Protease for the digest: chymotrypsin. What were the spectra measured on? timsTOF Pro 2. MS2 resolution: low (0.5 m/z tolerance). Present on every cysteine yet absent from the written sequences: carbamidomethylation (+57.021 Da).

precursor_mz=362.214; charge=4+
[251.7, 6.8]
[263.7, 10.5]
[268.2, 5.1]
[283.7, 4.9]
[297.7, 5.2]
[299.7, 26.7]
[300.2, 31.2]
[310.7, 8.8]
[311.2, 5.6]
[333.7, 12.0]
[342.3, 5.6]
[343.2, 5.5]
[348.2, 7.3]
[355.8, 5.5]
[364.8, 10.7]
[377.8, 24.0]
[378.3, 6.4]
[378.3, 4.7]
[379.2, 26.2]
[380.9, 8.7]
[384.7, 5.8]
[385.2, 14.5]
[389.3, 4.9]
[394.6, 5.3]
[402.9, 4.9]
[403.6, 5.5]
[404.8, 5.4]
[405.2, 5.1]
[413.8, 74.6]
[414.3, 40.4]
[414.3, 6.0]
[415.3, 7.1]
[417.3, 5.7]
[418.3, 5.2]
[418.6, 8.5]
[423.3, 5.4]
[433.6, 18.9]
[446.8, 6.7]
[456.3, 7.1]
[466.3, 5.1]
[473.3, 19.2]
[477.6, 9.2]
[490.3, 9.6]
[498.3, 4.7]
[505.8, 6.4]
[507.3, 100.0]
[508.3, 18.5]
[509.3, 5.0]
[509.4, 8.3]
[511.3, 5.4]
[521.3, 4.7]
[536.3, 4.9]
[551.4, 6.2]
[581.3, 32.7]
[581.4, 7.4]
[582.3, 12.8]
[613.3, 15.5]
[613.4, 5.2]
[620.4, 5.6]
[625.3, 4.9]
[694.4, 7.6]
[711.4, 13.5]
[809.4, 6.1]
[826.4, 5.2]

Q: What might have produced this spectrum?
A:
#1 GRIRDIDLKRGF, probability 98%

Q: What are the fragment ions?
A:
507.3  y4
413.8  b7++
581.3  b5-NH3
299.7  b5++
379.2  y3
473.3  y8-H2O++
508.3  y4 isotope
711.4  b6
490.3  y4-NH3
310.7  y5++
620.4  y5
826.4  b7

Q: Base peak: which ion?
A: m/z 507.3 is labelled y4, which refers to the last 4 residues (KRGF), charge 1+.